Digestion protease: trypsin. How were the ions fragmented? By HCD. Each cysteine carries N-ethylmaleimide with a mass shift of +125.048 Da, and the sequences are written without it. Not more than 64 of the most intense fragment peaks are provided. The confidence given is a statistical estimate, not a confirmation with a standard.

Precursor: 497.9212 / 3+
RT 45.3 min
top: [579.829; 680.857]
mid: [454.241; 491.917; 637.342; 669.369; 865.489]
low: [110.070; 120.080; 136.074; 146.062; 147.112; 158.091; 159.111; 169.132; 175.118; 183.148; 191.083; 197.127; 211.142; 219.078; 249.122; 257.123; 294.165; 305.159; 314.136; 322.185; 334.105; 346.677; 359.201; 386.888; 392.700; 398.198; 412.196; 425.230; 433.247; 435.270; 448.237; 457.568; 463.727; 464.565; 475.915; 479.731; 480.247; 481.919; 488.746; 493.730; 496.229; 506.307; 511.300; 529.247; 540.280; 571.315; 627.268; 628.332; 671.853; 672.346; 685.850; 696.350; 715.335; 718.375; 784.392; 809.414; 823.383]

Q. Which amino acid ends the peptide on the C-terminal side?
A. Arginine (R).

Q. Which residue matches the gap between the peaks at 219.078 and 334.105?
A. A residue mass of 115.027, that of aspartate (D), matches the observed gap of 115.027.

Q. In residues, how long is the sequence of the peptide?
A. It has 12 residues.

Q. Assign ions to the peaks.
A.
- Imm-H, 110.070
- Imm-F, 120.080
- Imm-Y, 136.074
- y1-17, 158.091
- internal PV-28, 169.132
- y1, 175.118
- a2, 191.083
- internal PV, 197.127
- b2, 219.078
- internal HR, 294.165
- y2-17, 305.159
- b5^2, 314.136
- y2, 322.185
- b3, 334.105
- y9^3, 386.888
- b7^2, 412.196
- y10^3, 425.230
- y7^2, 433.247
- y3, 435.270
- y11^3, 454.241
- precursor-18^3, 491.917
- b8^2, 493.730
- y4, 506.307
- y8^2, 511.300
- b9^2, 529.247
- y9-17^2, 571.315
- y9^2, 579.829
- b5, 627.268
- y10-18^2, 628.332
- y10^2, 637.342
- y5, 669.369
- y11-18^2, 671.853
- y11-17^2, 672.346
- y11^2, 680.857
- b7, 823.383
- y7, 865.489

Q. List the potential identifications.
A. MSDHRPVYAIFR
P(correct): 99%
Also possible: none found